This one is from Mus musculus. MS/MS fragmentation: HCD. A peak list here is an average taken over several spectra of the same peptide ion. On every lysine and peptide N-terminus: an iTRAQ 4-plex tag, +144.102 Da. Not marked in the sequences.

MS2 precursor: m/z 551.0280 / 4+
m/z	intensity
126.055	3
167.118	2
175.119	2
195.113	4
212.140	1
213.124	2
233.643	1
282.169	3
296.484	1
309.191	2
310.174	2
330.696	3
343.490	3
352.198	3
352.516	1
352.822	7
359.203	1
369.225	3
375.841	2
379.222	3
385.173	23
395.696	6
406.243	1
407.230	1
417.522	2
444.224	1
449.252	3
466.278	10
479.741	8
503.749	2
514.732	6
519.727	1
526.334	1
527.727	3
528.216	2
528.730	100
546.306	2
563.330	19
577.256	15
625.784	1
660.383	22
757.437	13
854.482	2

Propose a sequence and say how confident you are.
RRS[Phospho]PS[Phospho]PAPPPPPPPPPPR, almost certain

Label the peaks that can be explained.
ion	m/z
y1	175.119
y3	369.225
y4	466.278
y4++	233.643
y5	563.330
y5++	282.169
y6	660.383
y6++	330.696
y7	757.437
y7++	379.222
y8	854.482
b7++	528.730
b7+++	352.822
b8++	577.256
b8+++	385.173
b9++	625.784
b9+++	417.522
y3-NH3	352.198
y4-NH3	449.252
y5-NH3	546.306
b3-H3PO4	526.334
b5-H3PO4++	395.696
b6-H3PO4++	444.224
b7-H3PO4++	479.741
b7-H2O++	519.727
PP-CO internal	167.118
PP internal	195.113

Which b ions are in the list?
b7, b8 and b9.